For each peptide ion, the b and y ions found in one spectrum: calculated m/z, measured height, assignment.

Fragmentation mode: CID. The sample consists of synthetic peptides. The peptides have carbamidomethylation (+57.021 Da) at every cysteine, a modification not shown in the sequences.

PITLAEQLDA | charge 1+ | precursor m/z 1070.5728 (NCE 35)
312.19:1.00% <b3>|425.28:5.00% <b4>|496.31:9.00% <b5>|575.27:2.00% <y5>|625.36:23.00% <b6>
646.30:5.00% <y6>|753.41:50.00% <b7>|759.39:6.00% <y7>|860.44:6.00% <y8>|866.50:93.02% <b8>
981.53:100.00% <b9>

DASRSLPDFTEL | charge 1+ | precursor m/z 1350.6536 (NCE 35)
430.20:2.00% <b4>|517.24:3.00% <b5>|630.32:4.00% <b6>|721.34:8.00% <y6>|727.37:18.99% <b7>
834.42:1.00% <y7>|842.40:100.00% <b8>|989.47:3.00% <b9>|1077.56:2.00% <y9>|1090.52:2.00% <b10>
1164.59:5.00% <y10>|1219.56:22.00% <b11>|1235.63:79.00% <y11>

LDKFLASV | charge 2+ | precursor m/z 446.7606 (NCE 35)
205.12:64.01% <y2>|229.12:41.99% <b2>|276.16:37.99% <y3>|332.71:4.00% <y6²⁺>|344.71:6.00% <b6²⁺>
357.21:10.00% <b3>|388.22:34.01% <b7²⁺>|389.24:8.00% <y4>|390.22:4.00% <y7²⁺>|504.28:10.00% <b4>
536.31:16.00% <y5>|617.37:72.02% <b5>|664.40:93.99% <y6>|688.40:100.00% <b6>|775.43:68.02% <b7>
779.43:34.01% <y7>

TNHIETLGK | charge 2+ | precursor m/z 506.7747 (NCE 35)
204.13:6.00% <y2>|216.10:6.00% <b2>|317.22:3.00% <y3>|353.16:17.00% <b3>|399.23:100.00% <y7²⁺>
418.27:10.00% <y4>|456.25:11.00% <y8²⁺>|466.24:9.00% <b4>|547.31:18.99% <y5>|595.28:5.00% <b5>
660.39:31.01% <y6>|696.33:3.00% <b6>|797.45:27.00% <y7>|809.42:5.00% <b7>|866.44:5.00% <b8>

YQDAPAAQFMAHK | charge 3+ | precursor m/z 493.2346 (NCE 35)
147.11:3.00% <y1>|243.63:2.00% <y4²⁺>|284.17:2.00% <y2>|292.13:22.00% <b2>|317.16:2.00% <y5²⁺>
355.21:3.00% <y3>|381.19:2.00% <y6²⁺>|407.16:3.00% <b3>|416.71:4.00% <y7²⁺>|452.23:11.00% <y8²⁺>
478.19:5.00% <b4>|486.25:15.00% <y4>|500.76:15.00% <y9²⁺>|536.27:14.00% <y10²⁺>|575.25:3.00% <b5>
593.79:100.00% <y11²⁺>|633.32:8.00% <y5>|646.28:9.00% <b6>|657.82:15.00% <y12²⁺>|666.30:6.00% <b12²⁺>
717.32:2.00% <b7>|761.38:3.00% <y6>|832.41:3.00% <y7>

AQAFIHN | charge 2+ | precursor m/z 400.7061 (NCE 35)
200.10:39.99% <b2>|270.12:5.00% <y2>|271.14:17.00% <b3>|334.68:4.00% <b6²⁺>|365.19:6.00% <y6²⁺>
383.20:21.00% <y3>|418.21:3.00% <b4>|530.27:23.00% <y4>|531.29:8.00% <b5>|601.31:100.00% <y5>
668.35:3.00% <b6>

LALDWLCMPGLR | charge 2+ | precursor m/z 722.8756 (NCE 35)
288.20:2.00% <y2>|298.21:4.00% <b3>|345.22:3.00% <y3>|367.18:2.00% <y6²⁺>|413.24:13.00% <b4>
442.28:99.02% <y4>|516.76:7.00% <y8²⁺>|573.32:46.00% <y5>|574.27:11.00% <y9²⁺>|599.32:35.01% <b5>
630.82:40.99% <y10²⁺>|666.33:7.00% <y11²⁺>|712.40:38.99% <b6>|733.35:100.00% <y6>|846.43:56.98% <y7>
872.43:22.00% <b7>|1003.47:47.00% <b8>|1032.51:29.00% <y8>|1100.53:2.00% <b9>|1147.54:30.00% <y9>
1157.55:1.00% <b10>|1260.62:6.00% <y10>|1270.63:10.00% <b11>

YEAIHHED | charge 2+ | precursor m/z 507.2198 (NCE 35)
263.09:2.00% <y2>|269.11:1.00% <y4²⁺>|293.11:52.00% <b2>|361.17:17.00% <y6²⁺>|364.15:29.00% <b3>
376.18:2.00% <b6²⁺>|400.15:25.00% <y3>|425.69:6.00% <y7²⁺>|440.70:40.99% <b7²⁺>|477.23:9.00% <b4>
537.21:33.01% <y4>|614.29:8.00% <b5>|650.29:20.00% <y5>|721.33:100.00% <y6>|751.35:14.00% <b6>
850.37:9.00% <y7>